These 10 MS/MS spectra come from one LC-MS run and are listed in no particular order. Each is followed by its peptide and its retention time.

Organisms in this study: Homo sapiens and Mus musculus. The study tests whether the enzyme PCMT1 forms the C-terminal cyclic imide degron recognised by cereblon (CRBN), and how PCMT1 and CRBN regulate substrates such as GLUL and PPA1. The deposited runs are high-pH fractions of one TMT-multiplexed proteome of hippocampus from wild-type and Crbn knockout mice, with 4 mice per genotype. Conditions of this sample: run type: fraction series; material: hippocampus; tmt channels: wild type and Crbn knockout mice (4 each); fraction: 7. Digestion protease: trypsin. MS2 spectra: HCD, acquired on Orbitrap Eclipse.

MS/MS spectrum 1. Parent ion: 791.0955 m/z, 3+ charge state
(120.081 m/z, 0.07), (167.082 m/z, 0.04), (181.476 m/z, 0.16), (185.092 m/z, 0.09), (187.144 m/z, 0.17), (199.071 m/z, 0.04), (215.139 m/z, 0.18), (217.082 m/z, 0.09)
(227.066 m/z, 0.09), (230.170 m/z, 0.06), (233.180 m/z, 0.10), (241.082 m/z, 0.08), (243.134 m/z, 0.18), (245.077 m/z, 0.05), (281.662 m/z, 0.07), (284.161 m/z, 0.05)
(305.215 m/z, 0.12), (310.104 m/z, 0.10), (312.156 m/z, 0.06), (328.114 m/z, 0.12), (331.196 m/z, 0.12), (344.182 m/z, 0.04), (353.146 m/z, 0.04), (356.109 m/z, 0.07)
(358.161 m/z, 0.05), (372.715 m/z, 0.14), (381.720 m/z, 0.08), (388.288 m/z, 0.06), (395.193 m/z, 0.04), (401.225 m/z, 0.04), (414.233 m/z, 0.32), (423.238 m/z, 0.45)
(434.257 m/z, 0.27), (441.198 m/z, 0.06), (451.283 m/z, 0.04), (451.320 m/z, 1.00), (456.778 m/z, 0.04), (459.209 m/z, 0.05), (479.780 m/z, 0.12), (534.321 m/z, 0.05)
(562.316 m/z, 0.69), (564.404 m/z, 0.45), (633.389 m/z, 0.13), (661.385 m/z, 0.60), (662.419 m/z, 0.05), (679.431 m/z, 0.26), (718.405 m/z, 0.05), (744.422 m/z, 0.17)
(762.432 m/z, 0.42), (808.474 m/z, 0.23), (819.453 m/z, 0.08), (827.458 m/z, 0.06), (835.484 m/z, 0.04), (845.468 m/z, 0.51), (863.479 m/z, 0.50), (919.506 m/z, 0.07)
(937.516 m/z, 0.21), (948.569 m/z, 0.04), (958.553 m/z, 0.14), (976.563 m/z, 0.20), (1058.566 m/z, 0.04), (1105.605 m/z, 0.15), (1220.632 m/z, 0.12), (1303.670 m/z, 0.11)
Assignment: (tmtpro)-EQVTTLEDTLEEDIK(tmtpro) 99%
Assigned peaks:
451.32 y1
564.40 y2
679.43 y3
808.47 y4
937.52 y5
434.26 b1
562.32 b2
661.39 b3
762.43 b4
863.48 b5
976.56 b6
1105.61 b7
1220.63 b8
919.51 y5-H2O
744.42 b4-H2O
845.47 b5-H2O
958.55 b6-H2O
1303.67 b9-H2O
534.32 a2
633.39 a3
835.48 a5
948.57 a6
187.14 int TL-CO
199.07 int DT-H2O
215.14 int TL
217.08 int DT
227.07 int ED-H2O
243.13 int LE
245.08 int ED
344.18 int TLE
358.16 int LED
459.21 int TLED
305.22 tag ion
tR = 142.6 min

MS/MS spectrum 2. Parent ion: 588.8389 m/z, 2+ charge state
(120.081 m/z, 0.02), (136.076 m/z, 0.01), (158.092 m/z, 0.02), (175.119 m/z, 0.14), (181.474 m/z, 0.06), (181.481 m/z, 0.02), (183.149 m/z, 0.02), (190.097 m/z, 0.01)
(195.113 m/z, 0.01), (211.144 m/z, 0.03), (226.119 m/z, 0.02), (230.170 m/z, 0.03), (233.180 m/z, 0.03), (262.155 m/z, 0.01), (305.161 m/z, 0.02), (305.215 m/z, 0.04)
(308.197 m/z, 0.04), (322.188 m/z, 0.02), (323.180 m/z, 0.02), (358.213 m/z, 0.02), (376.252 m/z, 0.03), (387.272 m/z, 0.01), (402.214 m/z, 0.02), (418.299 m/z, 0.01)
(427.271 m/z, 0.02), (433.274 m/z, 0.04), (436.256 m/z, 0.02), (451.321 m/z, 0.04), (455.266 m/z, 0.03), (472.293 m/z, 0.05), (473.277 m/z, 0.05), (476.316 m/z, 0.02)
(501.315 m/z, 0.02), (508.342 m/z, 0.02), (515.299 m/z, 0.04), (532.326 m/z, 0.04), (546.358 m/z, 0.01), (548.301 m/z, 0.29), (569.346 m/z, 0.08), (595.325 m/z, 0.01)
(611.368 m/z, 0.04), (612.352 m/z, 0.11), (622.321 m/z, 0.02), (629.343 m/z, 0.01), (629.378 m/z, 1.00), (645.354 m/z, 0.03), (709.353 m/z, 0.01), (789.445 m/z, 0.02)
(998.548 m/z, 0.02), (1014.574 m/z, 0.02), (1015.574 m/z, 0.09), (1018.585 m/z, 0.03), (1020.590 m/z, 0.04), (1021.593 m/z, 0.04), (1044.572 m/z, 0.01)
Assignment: (tmtpro)-AGDPPLFR 98%
Assigned peaks:
175.12 y1
322.19 y2
532.33 y4
629.38 y5
376.25 b1
433.27 b2
548.30 b3
645.35 b4
158.09 y1-NH3
305.16 y2-NH3
515.30 y4-NH3
612.35 y5-NH3
183.15 int PL-CO
195.11 int PP
211.14 int PL
308.20 int PPL
358.21 int PLF
455.27 int PPLF
120.08 imm. F
305.22 tag ion
tR = 85.9 min

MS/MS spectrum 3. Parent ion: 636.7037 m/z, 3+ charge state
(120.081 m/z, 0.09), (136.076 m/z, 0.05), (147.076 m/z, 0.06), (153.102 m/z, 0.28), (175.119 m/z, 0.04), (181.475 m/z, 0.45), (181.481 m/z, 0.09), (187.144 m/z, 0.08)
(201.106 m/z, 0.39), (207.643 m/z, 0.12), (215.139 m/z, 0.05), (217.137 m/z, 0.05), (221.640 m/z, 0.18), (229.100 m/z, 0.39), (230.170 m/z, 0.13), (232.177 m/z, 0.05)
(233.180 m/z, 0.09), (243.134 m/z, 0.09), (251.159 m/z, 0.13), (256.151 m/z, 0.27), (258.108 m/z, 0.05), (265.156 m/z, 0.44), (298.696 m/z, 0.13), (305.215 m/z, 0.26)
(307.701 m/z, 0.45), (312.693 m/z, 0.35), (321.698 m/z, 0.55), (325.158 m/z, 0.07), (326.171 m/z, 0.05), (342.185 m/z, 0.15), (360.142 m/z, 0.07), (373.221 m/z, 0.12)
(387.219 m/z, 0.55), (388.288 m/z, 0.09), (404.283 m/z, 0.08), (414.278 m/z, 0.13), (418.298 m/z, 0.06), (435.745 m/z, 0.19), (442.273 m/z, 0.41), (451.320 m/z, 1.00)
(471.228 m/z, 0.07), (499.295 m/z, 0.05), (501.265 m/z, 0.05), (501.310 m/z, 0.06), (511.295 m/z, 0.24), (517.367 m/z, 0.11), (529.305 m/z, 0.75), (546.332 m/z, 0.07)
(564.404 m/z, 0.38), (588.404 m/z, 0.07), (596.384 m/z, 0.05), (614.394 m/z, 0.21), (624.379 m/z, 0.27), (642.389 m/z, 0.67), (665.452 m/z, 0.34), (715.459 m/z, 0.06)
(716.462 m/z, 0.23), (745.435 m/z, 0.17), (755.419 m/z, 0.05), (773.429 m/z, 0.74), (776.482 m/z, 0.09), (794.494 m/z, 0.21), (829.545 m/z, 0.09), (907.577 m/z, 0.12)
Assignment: (tmtpro)-HSLMPMLETLK(tmtpro) 99%
Assigned peaks:
451.32 y1
564.40 y2
665.45 y3
794.49 y4
907.58 y5
442.27 b1
221.64 b1²⁺
529.31 b2
265.16 b2²⁺
642.39 b3
321.70 b3²⁺
773.43 b4
387.22 b4²⁺
435.75 b5²⁺
501.27 b6²⁺
776.48 y4-H2O
511.30 b2-H2O
256.15 b2-H2O²⁺
624.38 b3-H2O
312.69 b3-H2O²⁺
755.42 b4-H2O
414.28 a1
501.31 a2
614.39 a3
745.44 a4
187.14 int TL-CO
201.11 int MP-CO
215.14 int TL
229.10 int MP
243.13 int LE
342.19 int LMP
360.14 int MPM
471.23 int PMLE
305.22 tag ion
tR = 138.8 min

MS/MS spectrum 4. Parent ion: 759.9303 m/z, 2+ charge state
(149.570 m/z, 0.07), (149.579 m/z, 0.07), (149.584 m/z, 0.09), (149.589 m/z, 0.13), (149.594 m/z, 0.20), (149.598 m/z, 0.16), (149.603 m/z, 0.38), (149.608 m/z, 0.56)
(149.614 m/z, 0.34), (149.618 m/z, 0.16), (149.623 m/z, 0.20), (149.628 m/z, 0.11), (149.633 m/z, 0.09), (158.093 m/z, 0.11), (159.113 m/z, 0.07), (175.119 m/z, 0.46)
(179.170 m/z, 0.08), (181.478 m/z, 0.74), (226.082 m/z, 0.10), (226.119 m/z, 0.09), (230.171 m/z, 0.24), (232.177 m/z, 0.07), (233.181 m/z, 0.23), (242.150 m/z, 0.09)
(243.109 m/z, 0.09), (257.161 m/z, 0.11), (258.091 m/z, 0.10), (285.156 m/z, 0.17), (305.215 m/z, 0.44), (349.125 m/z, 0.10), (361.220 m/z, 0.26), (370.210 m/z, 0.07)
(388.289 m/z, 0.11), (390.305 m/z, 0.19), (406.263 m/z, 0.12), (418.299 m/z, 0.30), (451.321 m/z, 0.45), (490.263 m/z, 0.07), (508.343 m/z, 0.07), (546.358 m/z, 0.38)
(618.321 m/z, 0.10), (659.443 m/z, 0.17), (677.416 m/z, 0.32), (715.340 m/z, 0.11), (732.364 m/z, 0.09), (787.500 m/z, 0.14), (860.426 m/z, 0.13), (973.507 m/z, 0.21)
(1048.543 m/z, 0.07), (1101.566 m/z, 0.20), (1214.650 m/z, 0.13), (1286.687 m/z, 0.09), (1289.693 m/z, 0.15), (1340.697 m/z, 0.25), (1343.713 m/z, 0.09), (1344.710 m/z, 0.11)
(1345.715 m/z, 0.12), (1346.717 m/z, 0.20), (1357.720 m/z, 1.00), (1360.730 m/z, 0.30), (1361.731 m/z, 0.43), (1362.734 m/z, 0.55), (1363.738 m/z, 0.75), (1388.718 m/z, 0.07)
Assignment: (tmtpro)-LQLQNQESVR 99%
Assigned peaks:
175.12 y1
361.22 y3
490.26 y4
618.32 y5
732.36 y6
860.43 y7
973.51 y8
1101.57 y9
418.30 b1
546.36 b2
659.44 b3
787.50 b4
158.09 y1-NH3
257.16 y2-NH3
715.34 y6-NH3
390.31 a1
370.21 int QLQ
305.22 tag ion
tR = 76.5 min

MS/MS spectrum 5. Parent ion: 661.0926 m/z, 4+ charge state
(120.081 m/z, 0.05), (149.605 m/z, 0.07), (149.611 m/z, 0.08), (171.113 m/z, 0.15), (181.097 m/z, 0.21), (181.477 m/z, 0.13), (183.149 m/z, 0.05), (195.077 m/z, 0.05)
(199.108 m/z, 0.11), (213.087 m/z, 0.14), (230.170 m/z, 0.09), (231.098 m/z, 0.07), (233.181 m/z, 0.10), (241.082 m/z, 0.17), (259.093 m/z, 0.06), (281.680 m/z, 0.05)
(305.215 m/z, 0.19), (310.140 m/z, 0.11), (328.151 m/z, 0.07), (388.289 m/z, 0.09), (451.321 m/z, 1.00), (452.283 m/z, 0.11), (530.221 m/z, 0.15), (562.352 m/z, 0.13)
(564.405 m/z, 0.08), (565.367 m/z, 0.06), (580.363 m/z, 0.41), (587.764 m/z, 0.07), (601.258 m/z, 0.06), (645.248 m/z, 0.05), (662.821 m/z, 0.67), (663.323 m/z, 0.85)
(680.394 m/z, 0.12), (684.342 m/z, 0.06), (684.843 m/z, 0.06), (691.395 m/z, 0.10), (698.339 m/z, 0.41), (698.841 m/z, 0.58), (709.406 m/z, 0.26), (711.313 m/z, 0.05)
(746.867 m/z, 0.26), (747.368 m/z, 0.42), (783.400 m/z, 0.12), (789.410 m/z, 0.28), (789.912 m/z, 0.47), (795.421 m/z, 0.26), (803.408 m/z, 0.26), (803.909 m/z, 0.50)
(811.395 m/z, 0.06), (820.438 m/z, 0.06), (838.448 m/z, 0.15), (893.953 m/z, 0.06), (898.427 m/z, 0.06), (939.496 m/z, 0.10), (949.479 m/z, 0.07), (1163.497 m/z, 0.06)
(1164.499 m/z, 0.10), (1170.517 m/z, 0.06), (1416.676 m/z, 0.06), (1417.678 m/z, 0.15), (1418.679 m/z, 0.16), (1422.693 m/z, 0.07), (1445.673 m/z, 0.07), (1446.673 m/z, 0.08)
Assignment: (tmtpro)-FLDDEREDAPLPTEEEK(tmtpro) 99%
Assigned peaks:
451.32 y1
580.36 y2
709.41 y3
838.45 y4
939.50 y5
452.28 b1
565.37 b2
680.39 b3
795.42 b4
662.82 b8²⁺
698.34 b9²⁺
746.87 b10²⁺
803.41 b11²⁺
562.35 y2-H2O
281.68 y2-H2O²⁺
691.40 y3-H2O
820.44 y4-H2O
893.95 b13-NH3²⁺
171.11 int PT-CO
181.10 int PT-H2O
199.11 int PT
213.09 int TE-H2O
231.10 int TE
241.08 int EE-H2O
259.09 int EE
310.14 int PTE-H2O
328.15 int PTE
530.22 int DERE
120.08 imm. F
305.22 tag ion
663.32 b8²⁺ isotope
698.84 b9²⁺ isotope
747.37 b10²⁺ isotope
tR = 109.2 min

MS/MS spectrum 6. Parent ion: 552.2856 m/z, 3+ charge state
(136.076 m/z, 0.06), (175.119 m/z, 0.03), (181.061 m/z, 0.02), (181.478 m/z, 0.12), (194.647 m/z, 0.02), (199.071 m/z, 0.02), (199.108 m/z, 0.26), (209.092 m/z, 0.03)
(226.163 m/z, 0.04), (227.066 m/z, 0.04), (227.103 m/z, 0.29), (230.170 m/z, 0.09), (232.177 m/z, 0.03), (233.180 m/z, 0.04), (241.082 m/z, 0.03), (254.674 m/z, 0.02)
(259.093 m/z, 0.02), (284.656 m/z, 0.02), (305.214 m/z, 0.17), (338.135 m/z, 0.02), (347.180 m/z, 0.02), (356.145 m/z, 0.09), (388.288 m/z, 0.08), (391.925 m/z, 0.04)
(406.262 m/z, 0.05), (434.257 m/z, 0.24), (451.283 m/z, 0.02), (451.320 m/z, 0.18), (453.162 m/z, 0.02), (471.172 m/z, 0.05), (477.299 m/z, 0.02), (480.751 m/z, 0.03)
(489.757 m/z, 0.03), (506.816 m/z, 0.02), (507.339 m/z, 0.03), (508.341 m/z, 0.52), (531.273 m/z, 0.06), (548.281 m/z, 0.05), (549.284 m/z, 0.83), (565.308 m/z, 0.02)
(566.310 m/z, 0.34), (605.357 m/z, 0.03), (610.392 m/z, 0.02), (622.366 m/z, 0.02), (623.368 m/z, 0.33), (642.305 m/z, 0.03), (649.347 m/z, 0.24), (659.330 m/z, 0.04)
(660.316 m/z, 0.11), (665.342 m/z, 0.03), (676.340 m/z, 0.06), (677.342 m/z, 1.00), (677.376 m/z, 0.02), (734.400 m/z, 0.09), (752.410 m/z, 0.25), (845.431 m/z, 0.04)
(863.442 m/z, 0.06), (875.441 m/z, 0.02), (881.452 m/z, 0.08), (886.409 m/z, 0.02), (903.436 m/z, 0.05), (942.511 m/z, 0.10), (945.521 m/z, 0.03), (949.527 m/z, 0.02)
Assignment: (tmtpro)-EDQPEEDGK(tmtpro) 99%
Assigned peaks:
451.32 y1
226.16 y1²⁺
508.34 y2
254.67 y2²⁺
623.37 y3
752.41 y4
881.45 y5
489.76 y6²⁺
434.26 b1
549.28 b2
677.34 b3
903.44 b5
605.36 y3-H2O
734.40 y4-H2O
863.44 y5-H2O
480.75 y6-H2O²⁺
531.27 b2-H2O
659.33 b3-H2O
660.32 b3-NH3
886.41 b5-NH3
406.26 a1
649.35 a3
875.44 a5
199.11 int PE-CO
209.09 int PE-H2O
227.10 int PE
241.08 int EE-H2O
259.09 int EE
338.14 int PEE-H2O
356.15 int PEE
471.17 int PEED
305.21 tag ion
tR = 57.0 min

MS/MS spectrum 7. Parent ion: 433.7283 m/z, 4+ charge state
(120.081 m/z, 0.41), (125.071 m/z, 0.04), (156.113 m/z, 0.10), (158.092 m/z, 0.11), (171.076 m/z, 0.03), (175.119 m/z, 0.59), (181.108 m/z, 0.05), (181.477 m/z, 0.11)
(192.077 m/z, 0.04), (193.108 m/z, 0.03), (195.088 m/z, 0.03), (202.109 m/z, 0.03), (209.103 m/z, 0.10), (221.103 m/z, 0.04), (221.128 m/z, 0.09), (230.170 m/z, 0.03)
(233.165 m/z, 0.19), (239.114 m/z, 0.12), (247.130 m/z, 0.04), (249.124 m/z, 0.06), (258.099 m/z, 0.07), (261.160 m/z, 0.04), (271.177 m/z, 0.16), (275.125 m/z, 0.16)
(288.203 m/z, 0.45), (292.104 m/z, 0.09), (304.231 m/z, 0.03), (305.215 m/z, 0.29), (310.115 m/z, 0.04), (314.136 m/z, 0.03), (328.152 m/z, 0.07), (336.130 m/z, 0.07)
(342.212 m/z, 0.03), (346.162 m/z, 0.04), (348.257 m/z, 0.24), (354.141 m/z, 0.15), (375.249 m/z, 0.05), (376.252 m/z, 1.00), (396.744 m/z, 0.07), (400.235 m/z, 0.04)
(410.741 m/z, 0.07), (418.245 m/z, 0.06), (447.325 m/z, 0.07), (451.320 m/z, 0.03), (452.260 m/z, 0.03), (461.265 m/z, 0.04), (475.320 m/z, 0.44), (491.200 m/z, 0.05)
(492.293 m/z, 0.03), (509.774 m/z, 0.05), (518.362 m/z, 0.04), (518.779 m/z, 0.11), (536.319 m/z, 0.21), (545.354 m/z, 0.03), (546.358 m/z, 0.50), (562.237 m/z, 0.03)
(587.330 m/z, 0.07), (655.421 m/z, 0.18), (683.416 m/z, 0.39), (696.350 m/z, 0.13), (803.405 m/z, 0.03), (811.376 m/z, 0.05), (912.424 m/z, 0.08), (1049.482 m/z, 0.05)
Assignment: (tmtpro)-AVAHHTDC(cam)TFIR 99%
Assigned peaks:
175.12 y1
288.20 y2
536.32 y4
696.35 y5
811.38 y6
912.42 y7
1049.48 y8
376.25 b1
475.32 b2
546.36 b3
683.42 b4
342.21 b4²⁺
410.74 b5²⁺
461.27 b6²⁺
518.78 b7²⁺
158.09 y1-NH3
271.18 y2-NH3
418.25 y3-NH3
452.26 b6-H2O²⁺
509.77 b7-H2O²⁺
348.26 a1
447.33 a2
518.36 a3
655.42 a4
181.11 int AH-CO
209.10 int AH
221.10 int HT-H2O
221.13 int TF-CO
233.17 int FI-CO
239.11 int HT
247.13 int HH-CO
249.12 int TF
261.16 int FI
275.13 int HH
336.13 int HTD-H2O
346.16 int AHH
354.14 int HTD
491.20 int HHTD
120.08 imm. F
305.22 tag ion
tR = 63.0 min

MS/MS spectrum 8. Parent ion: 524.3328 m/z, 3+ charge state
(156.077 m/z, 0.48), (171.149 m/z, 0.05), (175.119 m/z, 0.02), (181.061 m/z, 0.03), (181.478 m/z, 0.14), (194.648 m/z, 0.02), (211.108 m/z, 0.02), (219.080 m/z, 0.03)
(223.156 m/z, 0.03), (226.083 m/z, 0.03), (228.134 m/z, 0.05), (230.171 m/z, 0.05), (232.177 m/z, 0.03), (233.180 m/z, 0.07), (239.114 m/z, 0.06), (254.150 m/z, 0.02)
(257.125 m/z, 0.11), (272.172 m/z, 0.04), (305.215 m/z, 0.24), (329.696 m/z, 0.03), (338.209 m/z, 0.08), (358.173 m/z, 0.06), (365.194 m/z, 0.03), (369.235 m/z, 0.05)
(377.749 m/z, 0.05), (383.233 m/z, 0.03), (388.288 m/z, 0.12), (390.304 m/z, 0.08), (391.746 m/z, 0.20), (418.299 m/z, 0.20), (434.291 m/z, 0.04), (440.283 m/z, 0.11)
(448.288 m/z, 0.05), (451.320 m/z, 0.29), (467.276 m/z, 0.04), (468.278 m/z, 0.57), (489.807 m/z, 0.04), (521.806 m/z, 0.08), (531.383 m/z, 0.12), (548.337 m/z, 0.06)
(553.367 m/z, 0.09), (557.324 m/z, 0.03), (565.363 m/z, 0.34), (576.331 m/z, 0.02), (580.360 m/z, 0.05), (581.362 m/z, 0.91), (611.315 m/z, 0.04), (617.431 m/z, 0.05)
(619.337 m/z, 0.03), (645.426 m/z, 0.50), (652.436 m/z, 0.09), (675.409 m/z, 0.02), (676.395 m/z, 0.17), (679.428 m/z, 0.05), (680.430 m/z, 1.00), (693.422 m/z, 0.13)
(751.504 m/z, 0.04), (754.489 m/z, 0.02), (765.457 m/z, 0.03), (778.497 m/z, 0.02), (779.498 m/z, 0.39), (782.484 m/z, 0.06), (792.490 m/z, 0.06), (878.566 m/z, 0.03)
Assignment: (tmtpro)-YIVVVQNK(tmtpro) 99%
Assigned peaks:
451.32 y1
565.36 y2
693.42 y3
792.49 y4
468.28 b1
581.36 b2
680.43 b3
779.50 b4
878.57 b5
434.29 y1-NH3
548.34 y2-NH3
675.41 y3-H2O
676.40 y3-NH3
440.28 a1
553.37 a2
652.44 a3
751.50 a4
228.13 int VQ
305.22 tag ion
tR = 102.8 min

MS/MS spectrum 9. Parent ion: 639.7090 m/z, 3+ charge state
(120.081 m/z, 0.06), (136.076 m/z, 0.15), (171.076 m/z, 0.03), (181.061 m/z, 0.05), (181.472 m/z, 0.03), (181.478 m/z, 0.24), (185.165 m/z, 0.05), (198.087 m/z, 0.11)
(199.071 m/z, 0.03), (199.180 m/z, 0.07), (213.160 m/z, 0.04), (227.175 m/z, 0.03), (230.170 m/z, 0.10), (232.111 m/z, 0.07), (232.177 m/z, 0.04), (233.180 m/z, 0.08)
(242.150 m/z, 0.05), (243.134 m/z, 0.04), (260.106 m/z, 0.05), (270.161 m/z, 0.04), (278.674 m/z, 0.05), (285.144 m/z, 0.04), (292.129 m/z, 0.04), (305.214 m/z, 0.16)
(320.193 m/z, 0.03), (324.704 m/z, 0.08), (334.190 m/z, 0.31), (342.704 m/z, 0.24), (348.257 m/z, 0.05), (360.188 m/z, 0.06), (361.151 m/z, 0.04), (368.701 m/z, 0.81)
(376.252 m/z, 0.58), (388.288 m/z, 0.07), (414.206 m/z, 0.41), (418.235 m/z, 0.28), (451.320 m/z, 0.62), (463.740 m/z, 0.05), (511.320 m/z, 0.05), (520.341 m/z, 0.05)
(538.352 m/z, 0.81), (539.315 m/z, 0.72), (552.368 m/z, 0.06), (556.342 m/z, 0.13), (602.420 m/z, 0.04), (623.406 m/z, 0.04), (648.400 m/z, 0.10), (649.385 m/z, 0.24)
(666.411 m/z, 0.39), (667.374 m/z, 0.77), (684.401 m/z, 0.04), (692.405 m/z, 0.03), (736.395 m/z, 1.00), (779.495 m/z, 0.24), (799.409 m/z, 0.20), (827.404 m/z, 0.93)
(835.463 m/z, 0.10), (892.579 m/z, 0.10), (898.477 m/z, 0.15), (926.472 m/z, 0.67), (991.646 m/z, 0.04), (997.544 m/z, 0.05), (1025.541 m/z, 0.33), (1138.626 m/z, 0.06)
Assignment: (tmtpro)-AYQC(cam)VVLLQSK(tmtpro) 99%
Assigned peaks:
451.32 y1
538.35 y2
666.41 y3
779.50 y4
892.58 y5
991.65 y6
376.25 b1
539.32 b2
667.37 b3
827.40 b4
926.47 b5
1025.54 b6
1138.63 b7
520.34 y2-H2O
648.40 y3-H2O
649.39 y3-NH3
324.70 y3-H2O²⁺
348.26 a1
511.32 a2
799.41 a4
898.48 a5
997.54 a6
185.17 int VL-CO
199.18 int LL-CO
213.16 int VL
227.18 int LL
232.11 int C(cam)V-CO
242.15 int LQ
260.11 int C(cam)V
292.13 int YQ
136.08 imm. Y
305.21 tag ion
tR = 116.5 min

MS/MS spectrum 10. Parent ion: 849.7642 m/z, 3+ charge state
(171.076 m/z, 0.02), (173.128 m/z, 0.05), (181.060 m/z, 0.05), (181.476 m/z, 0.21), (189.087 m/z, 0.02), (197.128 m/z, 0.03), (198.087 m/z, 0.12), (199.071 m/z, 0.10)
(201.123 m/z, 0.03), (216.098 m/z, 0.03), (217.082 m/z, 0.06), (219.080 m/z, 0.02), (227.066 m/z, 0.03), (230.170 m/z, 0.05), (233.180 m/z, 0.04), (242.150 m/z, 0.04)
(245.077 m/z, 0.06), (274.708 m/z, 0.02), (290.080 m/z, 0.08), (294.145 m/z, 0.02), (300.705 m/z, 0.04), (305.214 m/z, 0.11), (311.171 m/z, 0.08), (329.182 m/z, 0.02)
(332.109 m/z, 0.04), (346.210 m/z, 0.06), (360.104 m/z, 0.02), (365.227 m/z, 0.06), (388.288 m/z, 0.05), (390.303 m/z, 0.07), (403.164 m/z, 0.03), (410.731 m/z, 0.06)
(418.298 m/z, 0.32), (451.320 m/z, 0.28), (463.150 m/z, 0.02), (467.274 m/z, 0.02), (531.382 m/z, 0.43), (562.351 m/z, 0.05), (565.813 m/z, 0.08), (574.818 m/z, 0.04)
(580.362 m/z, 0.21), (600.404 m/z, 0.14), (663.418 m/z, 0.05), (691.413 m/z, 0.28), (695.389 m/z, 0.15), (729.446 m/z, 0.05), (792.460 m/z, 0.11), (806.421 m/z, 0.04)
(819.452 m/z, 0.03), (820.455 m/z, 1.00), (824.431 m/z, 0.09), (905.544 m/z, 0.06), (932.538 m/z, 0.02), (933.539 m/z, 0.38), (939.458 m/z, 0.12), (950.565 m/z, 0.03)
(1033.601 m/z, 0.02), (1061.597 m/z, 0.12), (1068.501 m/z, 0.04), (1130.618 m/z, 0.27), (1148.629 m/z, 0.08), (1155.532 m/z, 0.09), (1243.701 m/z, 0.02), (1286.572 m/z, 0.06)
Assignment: (tmtpro)-LLC(cam)ELQSIMSEDEDEK(tmtpro) 99%
Assigned peaks:
451.32 y1
580.36 y2
695.39 y3
824.43 y4
939.46 y5
1068.50 y6
1155.53 y7
1286.57 y8
418.30 b1
531.38 b2
691.41 b3
820.46 b4
933.54 b5
1061.60 b6
1148.63 b7
562.35 y2-H2O
806.42 y4-H2O
1130.62 b7-H2O
1243.70 b8-H2O
390.30 a1
663.42 a3
792.46 a4
905.54 a5
1033.60 a6
173.13 int SI-CO
189.09 int SE-CO
198.09 int QS-H2O
199.07 int SE-H2O
201.12 int SI
216.10 int QS
217.08 int SE
219.08 int MS
227.07 int ED-H2O
242.15 int LQ
245.08 int ED
290.08 int C(cam)E
311.17 int LQS-H2O
329.18 int LQS
332.11 int SED
360.10 int DED
403.16 int LC(cam)E
463.15 int MSED
305.21 tag ion
tR = 164.2 min